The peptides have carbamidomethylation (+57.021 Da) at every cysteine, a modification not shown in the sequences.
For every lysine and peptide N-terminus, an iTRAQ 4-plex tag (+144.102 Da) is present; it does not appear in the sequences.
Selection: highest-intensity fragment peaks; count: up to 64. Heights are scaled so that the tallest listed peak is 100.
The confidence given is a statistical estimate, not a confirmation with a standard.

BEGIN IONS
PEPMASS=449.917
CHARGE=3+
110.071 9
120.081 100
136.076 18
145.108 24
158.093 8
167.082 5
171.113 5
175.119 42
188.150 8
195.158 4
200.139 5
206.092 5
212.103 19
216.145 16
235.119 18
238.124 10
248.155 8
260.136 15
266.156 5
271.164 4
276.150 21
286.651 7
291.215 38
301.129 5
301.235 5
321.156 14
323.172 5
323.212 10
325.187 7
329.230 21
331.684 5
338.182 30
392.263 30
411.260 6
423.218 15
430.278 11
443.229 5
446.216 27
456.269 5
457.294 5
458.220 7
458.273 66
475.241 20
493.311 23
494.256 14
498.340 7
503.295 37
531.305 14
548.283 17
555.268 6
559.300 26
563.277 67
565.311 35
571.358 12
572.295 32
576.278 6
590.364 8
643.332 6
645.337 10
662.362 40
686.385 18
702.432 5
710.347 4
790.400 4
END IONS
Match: ALELDPNLYR
Chance of being right: 99%
Molecular formula: C58[13C]3H98N15[15N]O18
Backbone bonds with an ion: 8 of 9
Neutral mass: 1346.729 Da
Order not shown by the fragments: N7-L8
Matched peaks: 136.08 (Y immonium), 145.11 (cleaved tag), 158.09 (y1-NH3), 175.12 (y1), 188.15 (a1), 216.15 (b1), 301.24 (a2), 321.16 (y2-NH3), 323.17 (y5-NH3²⁺), 325.19 (int PNL), 329.23 (b2), 331.68 (y5²⁺), 338.18 (y2), 430.28 (a3), 458.27 (b3), 548.28 (y4-NH3), 565.31 (y4), 571.36 (b4), 645.34 (y5-NH3), 662.36 (y5), 686.39 (b5)

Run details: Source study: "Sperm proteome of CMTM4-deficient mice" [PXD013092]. This sample is of Mus musculus origin. Conditions of this sample: material: sperm; itraq mix: Cmtm4 knockout and wild type. Digested with trypsin. The spectra were recorded on Q Exactive.